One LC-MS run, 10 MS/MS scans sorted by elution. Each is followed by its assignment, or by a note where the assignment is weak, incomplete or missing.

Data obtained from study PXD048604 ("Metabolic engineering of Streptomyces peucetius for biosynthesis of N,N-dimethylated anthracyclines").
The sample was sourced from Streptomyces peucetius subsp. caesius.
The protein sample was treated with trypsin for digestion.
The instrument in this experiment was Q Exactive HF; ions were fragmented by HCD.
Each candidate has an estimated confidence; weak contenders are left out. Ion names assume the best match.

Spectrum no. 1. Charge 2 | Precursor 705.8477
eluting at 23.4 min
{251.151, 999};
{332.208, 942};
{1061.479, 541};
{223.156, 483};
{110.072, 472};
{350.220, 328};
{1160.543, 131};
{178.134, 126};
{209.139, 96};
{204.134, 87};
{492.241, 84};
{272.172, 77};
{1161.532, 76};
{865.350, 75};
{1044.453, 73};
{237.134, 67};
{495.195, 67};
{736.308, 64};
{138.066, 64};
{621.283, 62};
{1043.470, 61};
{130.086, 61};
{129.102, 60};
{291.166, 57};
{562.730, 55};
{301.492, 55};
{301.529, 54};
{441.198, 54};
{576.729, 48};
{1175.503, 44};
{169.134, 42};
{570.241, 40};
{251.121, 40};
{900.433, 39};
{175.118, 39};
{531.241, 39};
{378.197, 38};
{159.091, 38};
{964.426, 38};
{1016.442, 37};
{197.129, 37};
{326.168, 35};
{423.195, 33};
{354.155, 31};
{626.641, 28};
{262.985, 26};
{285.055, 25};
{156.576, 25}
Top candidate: none found

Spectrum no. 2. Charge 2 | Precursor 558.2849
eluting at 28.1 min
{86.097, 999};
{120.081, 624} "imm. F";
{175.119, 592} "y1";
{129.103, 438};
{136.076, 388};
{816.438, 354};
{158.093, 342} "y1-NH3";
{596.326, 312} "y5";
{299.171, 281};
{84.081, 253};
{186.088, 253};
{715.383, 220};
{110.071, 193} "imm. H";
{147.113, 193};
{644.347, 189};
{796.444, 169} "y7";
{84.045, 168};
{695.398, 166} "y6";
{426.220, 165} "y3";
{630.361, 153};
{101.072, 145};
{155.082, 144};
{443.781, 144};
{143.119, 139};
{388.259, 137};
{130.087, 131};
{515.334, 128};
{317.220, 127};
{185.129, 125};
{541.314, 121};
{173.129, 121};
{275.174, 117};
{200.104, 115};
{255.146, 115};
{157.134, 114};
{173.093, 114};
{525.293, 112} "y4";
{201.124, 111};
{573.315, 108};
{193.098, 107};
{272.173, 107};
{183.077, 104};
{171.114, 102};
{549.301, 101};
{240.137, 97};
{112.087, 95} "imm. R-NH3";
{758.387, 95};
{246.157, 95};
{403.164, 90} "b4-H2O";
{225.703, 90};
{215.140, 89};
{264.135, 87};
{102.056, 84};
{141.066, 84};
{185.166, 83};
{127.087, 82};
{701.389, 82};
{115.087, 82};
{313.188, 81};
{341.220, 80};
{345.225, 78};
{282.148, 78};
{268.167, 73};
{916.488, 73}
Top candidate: N[+0.9840]GFTVAVHNR [high, 95%]

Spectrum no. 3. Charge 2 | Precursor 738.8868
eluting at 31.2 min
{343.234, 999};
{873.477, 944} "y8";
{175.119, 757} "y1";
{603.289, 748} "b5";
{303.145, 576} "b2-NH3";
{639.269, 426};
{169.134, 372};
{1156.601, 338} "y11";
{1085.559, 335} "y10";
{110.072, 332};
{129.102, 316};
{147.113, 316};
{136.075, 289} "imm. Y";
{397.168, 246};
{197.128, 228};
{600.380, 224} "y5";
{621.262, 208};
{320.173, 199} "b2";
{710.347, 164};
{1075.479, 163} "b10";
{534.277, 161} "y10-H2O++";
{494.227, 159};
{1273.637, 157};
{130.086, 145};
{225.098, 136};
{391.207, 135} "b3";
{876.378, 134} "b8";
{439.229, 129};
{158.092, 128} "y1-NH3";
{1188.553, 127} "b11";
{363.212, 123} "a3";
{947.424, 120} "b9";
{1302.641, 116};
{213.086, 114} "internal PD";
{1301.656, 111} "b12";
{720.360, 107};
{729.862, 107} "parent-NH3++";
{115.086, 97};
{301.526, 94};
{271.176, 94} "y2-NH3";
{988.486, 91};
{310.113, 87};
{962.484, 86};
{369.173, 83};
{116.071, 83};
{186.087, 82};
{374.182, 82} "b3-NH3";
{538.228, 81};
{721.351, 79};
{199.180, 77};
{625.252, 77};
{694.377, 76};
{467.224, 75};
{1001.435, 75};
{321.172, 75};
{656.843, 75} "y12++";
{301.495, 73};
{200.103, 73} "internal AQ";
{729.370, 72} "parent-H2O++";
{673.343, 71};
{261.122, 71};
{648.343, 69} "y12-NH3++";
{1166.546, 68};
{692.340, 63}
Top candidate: YRAPDGSEAQLIR with an M+1 precursor [very high, 99%]
Taxon: Streptomyces peucetius

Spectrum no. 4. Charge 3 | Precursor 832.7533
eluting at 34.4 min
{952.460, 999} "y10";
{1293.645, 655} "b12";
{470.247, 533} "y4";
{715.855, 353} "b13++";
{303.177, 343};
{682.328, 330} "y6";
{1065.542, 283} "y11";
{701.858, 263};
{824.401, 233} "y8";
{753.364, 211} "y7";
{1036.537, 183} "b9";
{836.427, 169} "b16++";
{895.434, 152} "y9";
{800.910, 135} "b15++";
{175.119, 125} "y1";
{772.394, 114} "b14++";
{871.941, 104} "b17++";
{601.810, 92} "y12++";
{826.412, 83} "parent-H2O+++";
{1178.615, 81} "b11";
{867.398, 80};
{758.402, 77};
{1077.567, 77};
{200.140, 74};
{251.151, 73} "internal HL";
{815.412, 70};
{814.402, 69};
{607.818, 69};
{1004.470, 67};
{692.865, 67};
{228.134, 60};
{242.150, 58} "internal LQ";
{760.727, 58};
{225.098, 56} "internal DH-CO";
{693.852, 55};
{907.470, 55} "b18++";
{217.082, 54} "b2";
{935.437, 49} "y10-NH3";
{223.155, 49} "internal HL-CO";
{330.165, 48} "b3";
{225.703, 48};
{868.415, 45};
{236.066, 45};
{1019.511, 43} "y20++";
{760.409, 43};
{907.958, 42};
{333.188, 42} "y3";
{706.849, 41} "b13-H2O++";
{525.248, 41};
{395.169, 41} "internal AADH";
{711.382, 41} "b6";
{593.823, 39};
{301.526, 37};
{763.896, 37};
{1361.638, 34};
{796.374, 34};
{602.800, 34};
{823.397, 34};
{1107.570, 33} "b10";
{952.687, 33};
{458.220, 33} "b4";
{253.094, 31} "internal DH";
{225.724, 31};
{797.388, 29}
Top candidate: TDLQPRPIDAADHLGAAAPDHTGR with an M+1 precursor [very high, 99%]

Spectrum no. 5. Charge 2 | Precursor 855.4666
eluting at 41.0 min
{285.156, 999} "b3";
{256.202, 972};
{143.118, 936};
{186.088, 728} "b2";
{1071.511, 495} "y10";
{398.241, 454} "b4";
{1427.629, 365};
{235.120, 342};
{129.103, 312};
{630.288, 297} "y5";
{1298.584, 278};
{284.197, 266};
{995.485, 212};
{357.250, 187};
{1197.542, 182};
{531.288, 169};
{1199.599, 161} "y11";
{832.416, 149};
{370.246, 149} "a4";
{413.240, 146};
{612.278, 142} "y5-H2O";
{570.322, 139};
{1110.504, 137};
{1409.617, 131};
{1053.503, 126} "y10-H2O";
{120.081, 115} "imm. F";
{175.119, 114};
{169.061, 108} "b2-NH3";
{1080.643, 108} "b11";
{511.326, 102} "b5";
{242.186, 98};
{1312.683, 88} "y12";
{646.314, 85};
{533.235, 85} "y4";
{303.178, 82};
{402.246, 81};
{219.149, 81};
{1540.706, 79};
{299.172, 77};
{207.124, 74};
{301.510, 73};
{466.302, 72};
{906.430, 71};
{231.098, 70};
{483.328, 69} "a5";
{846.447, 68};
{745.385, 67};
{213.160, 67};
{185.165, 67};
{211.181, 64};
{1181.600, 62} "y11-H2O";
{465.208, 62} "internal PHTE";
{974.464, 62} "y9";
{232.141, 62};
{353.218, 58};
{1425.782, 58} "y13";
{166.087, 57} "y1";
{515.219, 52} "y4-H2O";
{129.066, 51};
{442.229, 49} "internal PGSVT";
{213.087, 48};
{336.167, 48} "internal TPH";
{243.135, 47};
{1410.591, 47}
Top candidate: GQVIIKPGSVTPHTEF [very high, 99%]
Taxon: Streptomyces peucetius
Specificity: one end was not made by the enzyme

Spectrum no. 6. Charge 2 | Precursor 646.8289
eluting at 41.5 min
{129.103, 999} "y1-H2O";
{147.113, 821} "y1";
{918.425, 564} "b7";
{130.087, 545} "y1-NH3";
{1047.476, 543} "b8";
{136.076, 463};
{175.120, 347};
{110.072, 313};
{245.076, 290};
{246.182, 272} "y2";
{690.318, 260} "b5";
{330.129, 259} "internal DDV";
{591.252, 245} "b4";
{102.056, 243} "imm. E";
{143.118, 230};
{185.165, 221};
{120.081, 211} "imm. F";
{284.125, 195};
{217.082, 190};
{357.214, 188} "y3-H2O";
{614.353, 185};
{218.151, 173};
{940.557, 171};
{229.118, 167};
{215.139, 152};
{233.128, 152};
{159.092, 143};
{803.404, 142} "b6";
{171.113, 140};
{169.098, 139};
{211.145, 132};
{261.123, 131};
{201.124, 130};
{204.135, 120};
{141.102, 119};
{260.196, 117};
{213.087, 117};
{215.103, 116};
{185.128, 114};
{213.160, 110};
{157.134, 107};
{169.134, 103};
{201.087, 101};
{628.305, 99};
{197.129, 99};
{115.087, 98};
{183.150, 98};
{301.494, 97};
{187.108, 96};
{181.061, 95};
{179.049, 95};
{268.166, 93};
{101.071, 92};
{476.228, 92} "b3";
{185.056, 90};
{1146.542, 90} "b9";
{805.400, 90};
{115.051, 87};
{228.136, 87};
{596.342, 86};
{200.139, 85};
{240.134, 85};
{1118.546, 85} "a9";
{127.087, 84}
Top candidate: [+57.0215]-RFDDVLDEVK [low, 50%]; alternatively RFD[+57.0215]DVLDEVK [very low, 20%]
These differ only in where the modification sits.

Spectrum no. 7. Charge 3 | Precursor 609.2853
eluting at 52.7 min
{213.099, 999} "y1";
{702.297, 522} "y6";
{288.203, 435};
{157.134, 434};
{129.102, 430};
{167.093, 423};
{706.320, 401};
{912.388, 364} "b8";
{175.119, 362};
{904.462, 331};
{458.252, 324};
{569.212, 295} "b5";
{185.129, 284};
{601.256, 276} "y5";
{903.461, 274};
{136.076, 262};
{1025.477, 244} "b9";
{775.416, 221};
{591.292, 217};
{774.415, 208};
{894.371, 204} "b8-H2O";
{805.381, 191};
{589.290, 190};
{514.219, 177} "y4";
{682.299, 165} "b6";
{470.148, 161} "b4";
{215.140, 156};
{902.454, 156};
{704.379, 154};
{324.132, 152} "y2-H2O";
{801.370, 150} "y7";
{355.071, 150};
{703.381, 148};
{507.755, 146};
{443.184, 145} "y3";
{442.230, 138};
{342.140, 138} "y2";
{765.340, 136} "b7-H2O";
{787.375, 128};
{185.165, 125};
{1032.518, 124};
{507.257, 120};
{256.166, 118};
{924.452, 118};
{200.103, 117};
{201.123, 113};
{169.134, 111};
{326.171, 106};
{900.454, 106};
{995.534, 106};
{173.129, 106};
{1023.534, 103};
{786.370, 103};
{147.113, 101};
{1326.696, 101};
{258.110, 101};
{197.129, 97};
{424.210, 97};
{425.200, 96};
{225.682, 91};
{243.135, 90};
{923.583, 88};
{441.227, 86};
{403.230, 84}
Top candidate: DC[+57.0215]HGVLTELVTSATEH[+57.0215] [moderate, 75%]

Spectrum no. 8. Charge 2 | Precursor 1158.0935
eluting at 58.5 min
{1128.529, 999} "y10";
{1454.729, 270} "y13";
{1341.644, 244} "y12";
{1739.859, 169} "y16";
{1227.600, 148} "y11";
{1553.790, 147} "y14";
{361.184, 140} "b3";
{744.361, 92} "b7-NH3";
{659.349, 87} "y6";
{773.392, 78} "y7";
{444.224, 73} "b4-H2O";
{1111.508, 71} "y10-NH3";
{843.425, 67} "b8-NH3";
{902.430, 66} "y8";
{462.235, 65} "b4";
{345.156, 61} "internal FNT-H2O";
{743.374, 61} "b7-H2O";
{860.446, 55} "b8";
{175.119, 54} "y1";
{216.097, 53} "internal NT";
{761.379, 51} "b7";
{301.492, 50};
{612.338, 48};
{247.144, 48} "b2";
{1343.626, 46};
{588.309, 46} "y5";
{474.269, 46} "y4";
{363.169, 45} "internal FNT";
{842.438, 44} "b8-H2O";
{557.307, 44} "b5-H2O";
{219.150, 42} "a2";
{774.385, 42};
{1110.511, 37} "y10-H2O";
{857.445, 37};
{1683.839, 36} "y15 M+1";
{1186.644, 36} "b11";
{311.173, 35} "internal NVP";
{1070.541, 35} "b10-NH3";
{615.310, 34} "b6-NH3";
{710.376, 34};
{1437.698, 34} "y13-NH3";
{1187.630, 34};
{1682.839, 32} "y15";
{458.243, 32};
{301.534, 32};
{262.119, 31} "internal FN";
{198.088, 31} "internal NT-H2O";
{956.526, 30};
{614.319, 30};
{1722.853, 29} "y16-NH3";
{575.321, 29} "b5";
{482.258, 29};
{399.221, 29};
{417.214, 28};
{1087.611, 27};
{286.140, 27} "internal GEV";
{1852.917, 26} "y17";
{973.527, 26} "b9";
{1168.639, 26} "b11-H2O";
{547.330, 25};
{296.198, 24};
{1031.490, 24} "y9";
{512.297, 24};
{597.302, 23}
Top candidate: VFNTLGEVLNVPEENANIGER with an M+1 precursor [very high, 99%]

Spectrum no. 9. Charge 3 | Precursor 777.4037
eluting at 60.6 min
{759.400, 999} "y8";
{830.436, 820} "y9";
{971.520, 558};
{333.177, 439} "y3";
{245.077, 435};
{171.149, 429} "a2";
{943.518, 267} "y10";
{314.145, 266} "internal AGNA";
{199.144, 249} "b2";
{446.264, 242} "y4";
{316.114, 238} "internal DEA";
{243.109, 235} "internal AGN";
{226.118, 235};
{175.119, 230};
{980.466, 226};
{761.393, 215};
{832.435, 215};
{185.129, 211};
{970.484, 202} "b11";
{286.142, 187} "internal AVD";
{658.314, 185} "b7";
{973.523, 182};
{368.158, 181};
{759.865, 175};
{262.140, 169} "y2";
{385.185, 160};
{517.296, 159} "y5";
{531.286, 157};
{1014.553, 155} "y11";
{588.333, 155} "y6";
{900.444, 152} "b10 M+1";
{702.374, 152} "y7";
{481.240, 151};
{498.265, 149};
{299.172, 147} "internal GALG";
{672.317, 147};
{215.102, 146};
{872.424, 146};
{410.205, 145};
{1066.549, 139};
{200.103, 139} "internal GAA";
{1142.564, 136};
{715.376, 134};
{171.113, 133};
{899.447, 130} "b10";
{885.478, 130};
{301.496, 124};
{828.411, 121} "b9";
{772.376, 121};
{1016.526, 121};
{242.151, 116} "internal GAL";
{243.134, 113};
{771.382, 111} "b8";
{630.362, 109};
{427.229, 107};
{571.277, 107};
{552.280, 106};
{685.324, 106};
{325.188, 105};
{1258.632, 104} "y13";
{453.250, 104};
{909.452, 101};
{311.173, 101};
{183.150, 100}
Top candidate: VVSDEGALGAAVDEAIAGNAAIADK with an M+3 precursor [very high, 99%]
Taxon: Streptomyces peucetius

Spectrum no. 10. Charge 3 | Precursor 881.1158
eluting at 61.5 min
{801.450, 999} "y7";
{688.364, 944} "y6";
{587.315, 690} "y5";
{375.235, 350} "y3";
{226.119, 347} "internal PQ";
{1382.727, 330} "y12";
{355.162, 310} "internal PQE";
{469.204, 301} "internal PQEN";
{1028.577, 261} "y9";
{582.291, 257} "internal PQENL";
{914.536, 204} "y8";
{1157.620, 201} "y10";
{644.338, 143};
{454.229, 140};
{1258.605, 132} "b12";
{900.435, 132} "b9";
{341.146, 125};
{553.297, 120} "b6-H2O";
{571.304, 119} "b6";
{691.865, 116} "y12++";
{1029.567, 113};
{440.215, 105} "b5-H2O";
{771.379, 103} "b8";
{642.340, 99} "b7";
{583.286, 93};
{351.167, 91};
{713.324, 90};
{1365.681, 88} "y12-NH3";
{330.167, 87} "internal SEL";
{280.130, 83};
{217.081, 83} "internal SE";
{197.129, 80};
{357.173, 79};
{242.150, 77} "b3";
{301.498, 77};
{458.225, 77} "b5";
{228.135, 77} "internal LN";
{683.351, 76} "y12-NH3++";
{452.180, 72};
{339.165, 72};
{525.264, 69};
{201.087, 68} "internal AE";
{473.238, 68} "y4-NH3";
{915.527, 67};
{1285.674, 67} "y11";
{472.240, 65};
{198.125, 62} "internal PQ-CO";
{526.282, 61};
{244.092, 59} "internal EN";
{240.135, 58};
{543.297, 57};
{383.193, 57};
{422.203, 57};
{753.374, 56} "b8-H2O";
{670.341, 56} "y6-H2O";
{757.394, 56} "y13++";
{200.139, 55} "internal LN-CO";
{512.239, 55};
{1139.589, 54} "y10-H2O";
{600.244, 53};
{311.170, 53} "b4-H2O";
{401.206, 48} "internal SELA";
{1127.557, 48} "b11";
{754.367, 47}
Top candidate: AAVSELAEELNMPQENLITPDTVR with an M+1 precursor [very high, 99%]